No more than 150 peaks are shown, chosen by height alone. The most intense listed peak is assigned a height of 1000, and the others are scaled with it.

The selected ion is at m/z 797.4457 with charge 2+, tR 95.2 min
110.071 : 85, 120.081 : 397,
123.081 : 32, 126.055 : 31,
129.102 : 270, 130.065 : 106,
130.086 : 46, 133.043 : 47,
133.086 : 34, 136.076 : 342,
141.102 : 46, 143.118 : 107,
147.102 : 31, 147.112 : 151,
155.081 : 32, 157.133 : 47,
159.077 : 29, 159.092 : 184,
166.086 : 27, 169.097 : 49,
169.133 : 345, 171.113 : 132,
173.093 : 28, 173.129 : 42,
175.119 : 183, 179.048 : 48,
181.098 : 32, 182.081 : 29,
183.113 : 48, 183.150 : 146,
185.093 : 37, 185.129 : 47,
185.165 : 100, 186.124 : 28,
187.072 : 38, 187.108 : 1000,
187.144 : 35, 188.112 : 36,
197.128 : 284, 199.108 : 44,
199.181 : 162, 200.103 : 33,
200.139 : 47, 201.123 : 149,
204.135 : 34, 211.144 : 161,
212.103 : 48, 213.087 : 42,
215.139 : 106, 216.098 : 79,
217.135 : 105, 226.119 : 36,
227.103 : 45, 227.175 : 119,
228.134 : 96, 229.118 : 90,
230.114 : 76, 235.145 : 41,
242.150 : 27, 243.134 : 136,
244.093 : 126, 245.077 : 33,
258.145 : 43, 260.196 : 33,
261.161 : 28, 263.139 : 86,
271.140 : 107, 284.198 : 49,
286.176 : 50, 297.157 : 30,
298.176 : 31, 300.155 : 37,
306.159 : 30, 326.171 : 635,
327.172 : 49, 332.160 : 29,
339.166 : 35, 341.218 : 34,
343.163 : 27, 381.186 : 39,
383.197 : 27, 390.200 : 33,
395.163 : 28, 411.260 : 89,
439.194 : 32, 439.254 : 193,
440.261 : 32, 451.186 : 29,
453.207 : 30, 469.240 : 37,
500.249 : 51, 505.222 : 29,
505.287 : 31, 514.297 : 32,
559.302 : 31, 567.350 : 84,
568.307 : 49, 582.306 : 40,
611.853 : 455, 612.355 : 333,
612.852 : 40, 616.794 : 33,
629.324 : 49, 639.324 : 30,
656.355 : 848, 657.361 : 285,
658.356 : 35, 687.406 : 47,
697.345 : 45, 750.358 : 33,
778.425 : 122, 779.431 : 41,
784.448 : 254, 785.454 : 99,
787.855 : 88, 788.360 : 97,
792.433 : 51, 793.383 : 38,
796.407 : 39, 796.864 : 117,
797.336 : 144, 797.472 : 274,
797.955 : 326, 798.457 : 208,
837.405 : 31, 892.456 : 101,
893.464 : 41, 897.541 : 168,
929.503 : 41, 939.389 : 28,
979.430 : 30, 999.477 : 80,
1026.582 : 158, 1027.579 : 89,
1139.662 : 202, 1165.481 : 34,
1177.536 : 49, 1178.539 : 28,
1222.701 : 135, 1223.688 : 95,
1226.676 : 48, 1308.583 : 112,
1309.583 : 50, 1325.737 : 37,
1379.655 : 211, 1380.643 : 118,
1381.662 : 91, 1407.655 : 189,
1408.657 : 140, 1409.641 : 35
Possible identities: {"(-17.03)-QFIPVEIKPPMVGR": "99%"}
Modified residues: cyclisation to pyroglutamate on the N-terminus; Formula: C75H120N18O18S; Precursor error: +1.2 ppm; Source protein: Ribosomal protein S15 (GL50803_0015260, A8BBP3); Location: 101-114; Species: Giardia intestinalis; Observed mass: 1592.877 Da; Residues the ladder does not order: Q1-I3, P10-G13
Fragment assignments:
175.12,y1
559.30,y5
656.36,y6
784.45,y7
897.54,y8
1026.58,y9
1222.70,y11
611.85,y11++
469.24,b4
568.31,b5
697.35,b6
639.32,y6-NH3
505.29,y9-NH3++
792.43,b7-H2O
326.17,internal PVE
439.25,internal IPVE
567.35,internal PVEIK
120.08,immonium F
327.17,internal PVE 13C
440.26,internal IPVE 13C
612.36,y11++ 13C
612.85,y11++ 13C2
657.36,y6 13C
785.45,y7 13C
1027.58,y9 13C

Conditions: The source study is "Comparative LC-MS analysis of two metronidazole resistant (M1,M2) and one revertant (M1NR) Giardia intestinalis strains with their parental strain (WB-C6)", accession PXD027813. organism=Giardia lamblia ATCC 50803. The sample: material: trophozoite cells; medium: TYI-S-33; strain: WB-C6; genotype: parental, metronidazole sensitive. Enzyme used for proteolysis: trypsin. Precursors were fragmented using HCD; instrument: Q Exactive Plus.